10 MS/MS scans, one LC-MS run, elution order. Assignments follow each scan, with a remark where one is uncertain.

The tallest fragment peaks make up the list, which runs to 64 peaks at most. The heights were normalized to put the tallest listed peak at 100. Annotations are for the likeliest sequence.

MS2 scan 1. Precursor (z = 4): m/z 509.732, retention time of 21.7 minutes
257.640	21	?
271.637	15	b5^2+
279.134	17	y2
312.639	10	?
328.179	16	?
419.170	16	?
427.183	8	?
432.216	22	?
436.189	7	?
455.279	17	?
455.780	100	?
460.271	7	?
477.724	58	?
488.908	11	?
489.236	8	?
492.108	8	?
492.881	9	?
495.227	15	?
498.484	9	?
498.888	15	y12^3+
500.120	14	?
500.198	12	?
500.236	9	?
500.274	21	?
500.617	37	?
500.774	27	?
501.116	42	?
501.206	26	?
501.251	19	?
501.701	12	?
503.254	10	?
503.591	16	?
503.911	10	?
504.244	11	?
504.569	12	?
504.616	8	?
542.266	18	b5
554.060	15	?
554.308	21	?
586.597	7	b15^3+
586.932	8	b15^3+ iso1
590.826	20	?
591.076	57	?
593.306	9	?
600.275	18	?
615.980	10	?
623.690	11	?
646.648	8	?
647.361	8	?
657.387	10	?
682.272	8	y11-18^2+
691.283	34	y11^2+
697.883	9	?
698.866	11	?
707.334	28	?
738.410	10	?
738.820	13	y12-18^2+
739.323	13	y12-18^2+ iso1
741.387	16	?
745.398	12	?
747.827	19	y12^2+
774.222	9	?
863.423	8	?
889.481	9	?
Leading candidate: GRNDVLGTC(+57.02)RTEHM(+15.99)NPY
ID confidence: moderate

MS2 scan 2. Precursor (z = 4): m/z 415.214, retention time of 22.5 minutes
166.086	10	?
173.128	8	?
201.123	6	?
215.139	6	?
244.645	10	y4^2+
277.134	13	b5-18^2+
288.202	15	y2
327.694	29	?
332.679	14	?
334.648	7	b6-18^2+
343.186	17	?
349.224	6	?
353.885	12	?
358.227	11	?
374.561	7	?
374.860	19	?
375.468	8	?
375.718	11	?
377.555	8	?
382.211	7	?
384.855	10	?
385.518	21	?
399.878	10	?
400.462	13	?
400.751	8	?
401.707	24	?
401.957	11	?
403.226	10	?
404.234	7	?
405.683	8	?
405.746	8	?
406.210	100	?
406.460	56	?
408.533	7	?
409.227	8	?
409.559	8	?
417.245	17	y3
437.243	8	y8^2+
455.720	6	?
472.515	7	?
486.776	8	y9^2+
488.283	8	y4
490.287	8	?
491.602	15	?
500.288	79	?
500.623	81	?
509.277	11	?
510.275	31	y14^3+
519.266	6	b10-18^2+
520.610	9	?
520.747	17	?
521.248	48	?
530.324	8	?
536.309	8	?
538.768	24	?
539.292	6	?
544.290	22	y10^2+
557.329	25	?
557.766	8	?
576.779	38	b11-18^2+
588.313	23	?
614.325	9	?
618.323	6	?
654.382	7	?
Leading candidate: EKTPDDVKAADAERL
ID confidence: high
Explained intensity: 17%
Protein: valine--tRNA ligase (CHLRE_12g537100v5, A0A2K3D577)
Position in protein: 1261-1275
Residues whose order the peaks leave open: K2-D5, K8-D11, R14-L15

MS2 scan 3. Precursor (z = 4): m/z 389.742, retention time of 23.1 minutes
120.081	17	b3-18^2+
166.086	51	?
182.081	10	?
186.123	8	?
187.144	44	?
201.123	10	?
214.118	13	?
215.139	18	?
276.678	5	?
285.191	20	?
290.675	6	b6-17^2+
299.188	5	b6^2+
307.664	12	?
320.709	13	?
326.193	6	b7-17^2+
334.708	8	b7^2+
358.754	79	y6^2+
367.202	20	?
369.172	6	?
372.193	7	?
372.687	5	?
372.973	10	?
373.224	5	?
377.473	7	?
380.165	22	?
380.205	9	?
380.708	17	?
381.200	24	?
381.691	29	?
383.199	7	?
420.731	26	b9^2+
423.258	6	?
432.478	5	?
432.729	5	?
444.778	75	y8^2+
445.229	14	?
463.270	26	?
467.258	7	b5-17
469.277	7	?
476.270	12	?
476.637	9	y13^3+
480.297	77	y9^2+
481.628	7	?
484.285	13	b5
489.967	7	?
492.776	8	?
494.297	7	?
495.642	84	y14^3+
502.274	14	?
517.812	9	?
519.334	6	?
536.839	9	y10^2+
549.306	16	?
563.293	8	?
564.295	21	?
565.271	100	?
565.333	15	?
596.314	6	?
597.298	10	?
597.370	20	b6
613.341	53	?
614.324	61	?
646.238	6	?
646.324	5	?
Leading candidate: AGKLNLAGDVKKTKL
ID confidence: high
Explained intensity: 35%
Protein: glutamate--tRNA ligase (CHLRE_11g467547v5, A8JF35)
Position in protein: 636-650
Residues whose order the peaks leave open: K3-N5, G8-D9, V10-L15

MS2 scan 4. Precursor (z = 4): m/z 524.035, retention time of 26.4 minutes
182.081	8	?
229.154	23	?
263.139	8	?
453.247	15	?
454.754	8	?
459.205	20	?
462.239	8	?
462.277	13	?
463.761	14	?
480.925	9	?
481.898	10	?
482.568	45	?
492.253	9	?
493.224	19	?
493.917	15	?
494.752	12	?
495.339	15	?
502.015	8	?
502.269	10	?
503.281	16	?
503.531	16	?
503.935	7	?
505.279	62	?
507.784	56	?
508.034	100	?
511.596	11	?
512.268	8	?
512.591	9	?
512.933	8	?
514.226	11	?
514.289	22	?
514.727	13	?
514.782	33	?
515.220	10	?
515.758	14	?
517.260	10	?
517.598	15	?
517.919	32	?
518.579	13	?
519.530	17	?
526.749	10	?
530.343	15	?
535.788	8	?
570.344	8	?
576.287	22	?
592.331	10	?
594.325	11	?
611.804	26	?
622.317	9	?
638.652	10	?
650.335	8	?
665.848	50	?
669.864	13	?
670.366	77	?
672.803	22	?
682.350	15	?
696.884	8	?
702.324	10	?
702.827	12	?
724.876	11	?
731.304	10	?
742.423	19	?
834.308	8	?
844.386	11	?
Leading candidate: unknown

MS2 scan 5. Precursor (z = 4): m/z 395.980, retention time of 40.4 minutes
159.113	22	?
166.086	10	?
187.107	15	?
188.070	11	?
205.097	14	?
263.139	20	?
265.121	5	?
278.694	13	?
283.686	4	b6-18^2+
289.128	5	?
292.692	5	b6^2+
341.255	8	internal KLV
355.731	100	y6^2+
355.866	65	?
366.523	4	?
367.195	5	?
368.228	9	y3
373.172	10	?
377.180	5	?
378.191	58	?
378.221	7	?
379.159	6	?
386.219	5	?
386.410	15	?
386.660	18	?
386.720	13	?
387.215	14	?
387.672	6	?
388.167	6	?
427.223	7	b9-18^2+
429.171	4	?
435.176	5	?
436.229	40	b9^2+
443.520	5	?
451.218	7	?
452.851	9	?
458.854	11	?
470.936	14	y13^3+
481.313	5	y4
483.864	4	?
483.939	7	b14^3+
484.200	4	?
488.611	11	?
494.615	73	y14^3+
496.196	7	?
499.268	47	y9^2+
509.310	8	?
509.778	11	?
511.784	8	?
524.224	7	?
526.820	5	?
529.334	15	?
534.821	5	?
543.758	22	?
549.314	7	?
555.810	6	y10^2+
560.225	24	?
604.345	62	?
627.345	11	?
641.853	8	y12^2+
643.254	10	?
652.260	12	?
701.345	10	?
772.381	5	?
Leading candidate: VAKATLGDDTKLVHL
ID confidence: high
Explained intensity: 34%
Protein: PB1 domain-containing protein (CHLRE_10g430501v5, A0A2K3D9U2)
Position in protein: 198-212
Residues whose order the peaks leave open: A4-T5, G7-D9, T10-K11, V13-H14

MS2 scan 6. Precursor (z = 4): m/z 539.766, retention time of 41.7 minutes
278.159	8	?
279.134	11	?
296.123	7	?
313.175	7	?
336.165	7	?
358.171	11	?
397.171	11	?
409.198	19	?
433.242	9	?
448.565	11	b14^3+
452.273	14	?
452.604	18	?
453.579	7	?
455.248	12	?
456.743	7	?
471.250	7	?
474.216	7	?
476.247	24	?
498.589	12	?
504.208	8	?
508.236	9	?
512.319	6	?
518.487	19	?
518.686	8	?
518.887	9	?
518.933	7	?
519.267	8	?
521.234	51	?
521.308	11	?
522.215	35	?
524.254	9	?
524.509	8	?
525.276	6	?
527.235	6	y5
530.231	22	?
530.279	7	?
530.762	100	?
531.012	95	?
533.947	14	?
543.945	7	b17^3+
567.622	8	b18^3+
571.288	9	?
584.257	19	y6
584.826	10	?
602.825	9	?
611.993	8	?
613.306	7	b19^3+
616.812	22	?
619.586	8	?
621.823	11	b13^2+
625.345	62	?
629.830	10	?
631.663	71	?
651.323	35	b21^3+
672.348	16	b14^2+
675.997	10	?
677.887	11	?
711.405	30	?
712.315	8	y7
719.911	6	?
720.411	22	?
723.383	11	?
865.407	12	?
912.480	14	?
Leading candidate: DTRGKAGSDALAVTTQGAHGGW
ID confidence: high
Explained intensity: 12%
Residues whose order the peaks leave open: D1-V13

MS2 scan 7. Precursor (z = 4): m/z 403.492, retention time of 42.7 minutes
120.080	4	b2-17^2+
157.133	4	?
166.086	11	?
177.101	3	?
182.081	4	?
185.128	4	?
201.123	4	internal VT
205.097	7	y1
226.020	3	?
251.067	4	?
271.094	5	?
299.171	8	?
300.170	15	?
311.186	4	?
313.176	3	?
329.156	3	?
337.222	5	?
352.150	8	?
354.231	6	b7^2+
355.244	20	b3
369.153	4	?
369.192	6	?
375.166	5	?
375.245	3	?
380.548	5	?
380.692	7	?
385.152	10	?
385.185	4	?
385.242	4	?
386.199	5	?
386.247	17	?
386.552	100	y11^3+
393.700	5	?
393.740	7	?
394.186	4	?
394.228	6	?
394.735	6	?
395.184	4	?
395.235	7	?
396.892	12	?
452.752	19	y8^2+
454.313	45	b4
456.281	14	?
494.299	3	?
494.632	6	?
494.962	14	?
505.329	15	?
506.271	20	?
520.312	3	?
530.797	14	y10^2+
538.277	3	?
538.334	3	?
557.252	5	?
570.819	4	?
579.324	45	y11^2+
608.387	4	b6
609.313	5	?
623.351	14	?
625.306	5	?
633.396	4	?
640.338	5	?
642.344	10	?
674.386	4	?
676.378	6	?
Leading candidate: RVVVPGVTGARSVKW
ID confidence: high
Explained intensity: 44%
Protein: Sulfite oxidase (CHLRE_04g217929v5, A8JEP4)
Position in protein: 416-430
Residues whose order the peaks leave open: R1-V3, T8-K14

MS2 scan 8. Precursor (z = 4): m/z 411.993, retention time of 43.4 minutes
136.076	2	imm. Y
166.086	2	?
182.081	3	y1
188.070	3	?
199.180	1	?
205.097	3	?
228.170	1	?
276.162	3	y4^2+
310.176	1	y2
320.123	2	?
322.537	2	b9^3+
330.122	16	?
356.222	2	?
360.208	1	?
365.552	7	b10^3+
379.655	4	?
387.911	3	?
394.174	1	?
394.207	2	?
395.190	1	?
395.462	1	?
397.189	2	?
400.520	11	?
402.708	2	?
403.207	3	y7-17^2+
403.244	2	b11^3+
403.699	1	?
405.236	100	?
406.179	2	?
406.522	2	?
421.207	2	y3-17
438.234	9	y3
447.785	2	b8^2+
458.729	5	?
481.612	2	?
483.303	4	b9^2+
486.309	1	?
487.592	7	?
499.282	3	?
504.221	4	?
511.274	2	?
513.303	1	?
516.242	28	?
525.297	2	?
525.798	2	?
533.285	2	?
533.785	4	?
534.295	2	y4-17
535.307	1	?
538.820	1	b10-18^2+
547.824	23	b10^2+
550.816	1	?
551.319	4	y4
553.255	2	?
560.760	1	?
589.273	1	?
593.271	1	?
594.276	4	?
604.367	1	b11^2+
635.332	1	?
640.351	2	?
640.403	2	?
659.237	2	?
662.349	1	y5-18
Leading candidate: ALRVQRVAAELQKY
ID confidence: high
Explained intensity: 23%
Protein: Uncharacterized protein (CHLRE_03g179901v5, A0A2K3DXQ3)
Position in protein: 107-120
Residues whose order the peaks leave open: A1-A8

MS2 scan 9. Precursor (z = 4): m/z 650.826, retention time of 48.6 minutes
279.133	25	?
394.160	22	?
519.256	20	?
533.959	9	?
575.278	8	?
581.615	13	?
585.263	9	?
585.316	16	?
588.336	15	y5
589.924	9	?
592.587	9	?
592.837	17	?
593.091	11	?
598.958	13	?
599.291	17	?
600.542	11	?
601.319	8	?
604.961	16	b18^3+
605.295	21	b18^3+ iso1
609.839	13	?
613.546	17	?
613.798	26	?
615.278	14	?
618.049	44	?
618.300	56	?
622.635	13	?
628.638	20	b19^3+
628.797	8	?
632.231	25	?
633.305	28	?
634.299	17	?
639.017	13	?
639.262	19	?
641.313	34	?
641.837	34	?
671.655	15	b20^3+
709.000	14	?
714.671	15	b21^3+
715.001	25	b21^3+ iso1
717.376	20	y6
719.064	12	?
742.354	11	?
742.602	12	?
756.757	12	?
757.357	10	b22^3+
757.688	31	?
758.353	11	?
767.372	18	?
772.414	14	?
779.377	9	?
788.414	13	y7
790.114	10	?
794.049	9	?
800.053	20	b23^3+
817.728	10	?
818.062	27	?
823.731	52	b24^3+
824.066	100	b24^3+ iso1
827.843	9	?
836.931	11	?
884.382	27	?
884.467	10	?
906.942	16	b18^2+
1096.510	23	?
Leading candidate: EADKAEAAEKARAEAEAAAEEQKAL
ID confidence: moderate

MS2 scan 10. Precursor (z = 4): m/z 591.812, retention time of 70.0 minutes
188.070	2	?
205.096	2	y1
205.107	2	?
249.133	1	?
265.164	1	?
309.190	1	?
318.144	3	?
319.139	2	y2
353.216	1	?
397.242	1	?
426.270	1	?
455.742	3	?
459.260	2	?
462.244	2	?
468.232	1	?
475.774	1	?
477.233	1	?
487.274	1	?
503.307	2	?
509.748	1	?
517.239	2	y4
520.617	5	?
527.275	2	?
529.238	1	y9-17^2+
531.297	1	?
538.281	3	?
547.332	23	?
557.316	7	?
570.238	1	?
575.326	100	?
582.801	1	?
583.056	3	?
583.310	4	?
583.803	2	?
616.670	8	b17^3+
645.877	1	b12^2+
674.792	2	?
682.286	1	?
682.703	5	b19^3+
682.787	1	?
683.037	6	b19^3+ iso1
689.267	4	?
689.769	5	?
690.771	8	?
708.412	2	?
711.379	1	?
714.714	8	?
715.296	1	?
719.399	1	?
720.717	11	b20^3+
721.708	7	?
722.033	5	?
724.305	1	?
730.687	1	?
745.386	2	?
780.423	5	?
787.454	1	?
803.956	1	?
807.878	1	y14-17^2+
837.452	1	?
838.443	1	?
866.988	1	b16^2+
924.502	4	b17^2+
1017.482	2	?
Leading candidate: IAAVKHLESVIETRNADPTNW
ID confidence: moderate

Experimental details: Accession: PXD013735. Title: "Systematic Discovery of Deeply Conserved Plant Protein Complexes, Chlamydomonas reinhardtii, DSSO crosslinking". Organism(s): Chlamydomonas reinhardtii. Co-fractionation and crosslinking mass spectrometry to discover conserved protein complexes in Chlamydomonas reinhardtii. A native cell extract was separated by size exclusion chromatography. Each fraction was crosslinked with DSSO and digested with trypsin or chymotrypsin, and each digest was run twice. Recorded for this sample: run type: fraction series; strain: UTEX 90; material: whole-cell native extract; treatment: DSSO crosslinking (0.5 mM, 1 hour); extract: size exclusion chromatography fraction of native extract; fraction: SEC fraction 10. The digest was prepared with chymotrypsin. Tandem mass spectra were obtained on Orbitrap Fusion Lumos by means of CID fragmentation.